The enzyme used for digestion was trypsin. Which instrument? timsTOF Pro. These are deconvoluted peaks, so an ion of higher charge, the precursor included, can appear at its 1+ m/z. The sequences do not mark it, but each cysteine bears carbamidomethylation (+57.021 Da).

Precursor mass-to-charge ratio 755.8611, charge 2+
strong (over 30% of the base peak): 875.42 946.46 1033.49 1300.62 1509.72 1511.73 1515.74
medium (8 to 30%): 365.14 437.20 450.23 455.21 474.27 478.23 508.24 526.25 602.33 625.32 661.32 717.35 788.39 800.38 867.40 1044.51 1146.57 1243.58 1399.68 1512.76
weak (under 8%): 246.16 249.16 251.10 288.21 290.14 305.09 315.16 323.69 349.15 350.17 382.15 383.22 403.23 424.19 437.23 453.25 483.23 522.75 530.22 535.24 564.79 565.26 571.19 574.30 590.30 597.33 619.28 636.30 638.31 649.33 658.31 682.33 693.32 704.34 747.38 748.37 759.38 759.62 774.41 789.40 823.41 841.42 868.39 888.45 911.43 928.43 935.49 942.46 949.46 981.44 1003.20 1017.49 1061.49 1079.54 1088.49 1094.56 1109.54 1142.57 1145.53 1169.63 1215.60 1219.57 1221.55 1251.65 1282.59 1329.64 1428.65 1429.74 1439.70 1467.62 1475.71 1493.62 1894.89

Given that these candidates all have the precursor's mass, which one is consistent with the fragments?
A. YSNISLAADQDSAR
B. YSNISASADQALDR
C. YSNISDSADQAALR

YSNISASADQALDR, option B. b and y ion matches: 7 for A, 15 for B and 7 for C.

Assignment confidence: 0.99
Fragment matches: [(1033.49, "y10"), (946.46, "y9"), (875.42, "y8"), (365.14, "b3"), (450.23, "a4"), (717.35, "y6"), (788.39, "y7"), (508.24, "y10-H2O²⁺"), (1243.58, "y12-NH3"), (1146.57, "y11"), (474.27, "y4"), (478.23, "b4"), (602.33, "y5"), (928.43, "y9-H2O"), (403.23, "y3"), (619.28, "b6-NH3"), (636.30, "b6"), (565.26, "b5"), (564.79, "y11-H2O²⁺"), (290.14, "y2"), (315.16, "internal-SNI"), (1221.55, "b12"), (1329.64, "y13-H2O")]